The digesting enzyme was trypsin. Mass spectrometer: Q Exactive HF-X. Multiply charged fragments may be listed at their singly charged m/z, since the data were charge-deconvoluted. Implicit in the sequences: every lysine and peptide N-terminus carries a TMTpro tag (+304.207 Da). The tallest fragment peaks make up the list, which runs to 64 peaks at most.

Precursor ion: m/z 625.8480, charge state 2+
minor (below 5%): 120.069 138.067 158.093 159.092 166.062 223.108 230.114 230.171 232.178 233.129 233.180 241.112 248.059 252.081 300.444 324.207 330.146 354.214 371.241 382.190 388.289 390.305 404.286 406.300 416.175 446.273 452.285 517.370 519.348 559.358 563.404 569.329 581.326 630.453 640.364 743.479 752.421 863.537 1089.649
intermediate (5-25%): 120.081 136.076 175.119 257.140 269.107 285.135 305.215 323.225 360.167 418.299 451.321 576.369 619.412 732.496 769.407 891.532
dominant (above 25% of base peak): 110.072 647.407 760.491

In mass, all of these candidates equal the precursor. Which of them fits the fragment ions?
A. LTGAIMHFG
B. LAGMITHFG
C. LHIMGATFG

Option: A; peptide: LTGAIMHFG. b and y ions that find a matching peak: 8 for A, 4 for B and 2 for C.

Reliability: 99%
Peak assignments: 110.072: immonium H; 647.407: b4; 760.491: b5; 891.532: b6; 120.081: immonium F; 576.369: b3; 418.299: b1; 360.167: y3; 285.135: HF internal; 269.107: MH internal; 305.215: cleaved tag; 619.412: a4; 732.496: a5; 257.140: HF-CO internal; 390.305: a1; 519.348: b2; 241.112: MH-CO internal; 223.108: y2; 863.537: a6; 416.175: MHF internal; 382.190: IMH internal; 230.114: TGA internal